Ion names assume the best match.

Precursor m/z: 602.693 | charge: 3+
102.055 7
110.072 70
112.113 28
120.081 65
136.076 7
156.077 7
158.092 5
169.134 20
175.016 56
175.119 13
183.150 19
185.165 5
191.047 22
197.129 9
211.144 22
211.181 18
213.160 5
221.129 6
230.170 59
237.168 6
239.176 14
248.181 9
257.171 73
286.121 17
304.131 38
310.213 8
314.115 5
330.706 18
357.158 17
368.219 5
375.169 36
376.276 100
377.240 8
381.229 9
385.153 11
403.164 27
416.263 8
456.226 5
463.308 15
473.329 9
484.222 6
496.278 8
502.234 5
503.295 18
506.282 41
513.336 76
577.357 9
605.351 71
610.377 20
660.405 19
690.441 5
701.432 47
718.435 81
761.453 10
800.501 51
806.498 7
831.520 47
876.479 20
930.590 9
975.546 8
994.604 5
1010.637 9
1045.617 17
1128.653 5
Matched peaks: 376.28 y1 +K(+229.16), 513.34 y2 +H, 257.17 y2 2+, 660.41 y3 +F, 330.71 y3 2+, 761.45 y4 +T, 381.23 y4 2+, 876.48 y5 +D, 975.55 y6 +V, 377.24 b1 +(+229.16)-F, 506.28 b2 +E, 605.35 b3 +V, 718.44 b4 +I, 831.52 b5 +L, 930.59 b6 +V, 1045.62 b7 +D, 1128.65 b8-H2O, 577.36 a3, 690.44 a4, 185.17 internal-VI-CO, 213.16 internal-VI, 102.06 immonium E, 110.07 immonium H, 120.08 immonium F, 230.17 whole tag
Top candidate: (+229.16)-FEVILVDTFHK(+229.16) (99%)
Mods: a TMT 6/10/11-plex tag on the N-terminus and a TMT 6/10/11-plex tag on K11
Matched intensity: 57%
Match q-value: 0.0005
Species: Oreochromis niloticus
Measured neutral mass: 1805.057 Da

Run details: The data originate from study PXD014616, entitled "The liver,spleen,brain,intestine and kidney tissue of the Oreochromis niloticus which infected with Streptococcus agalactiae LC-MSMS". The sample under study is from Oreochromis niloticus niloticus. Sample conditions: fraction: 5. Proteins were cut into peptides with trypsin. Spectra were recorded on Q Exactive using HCD fragmentation.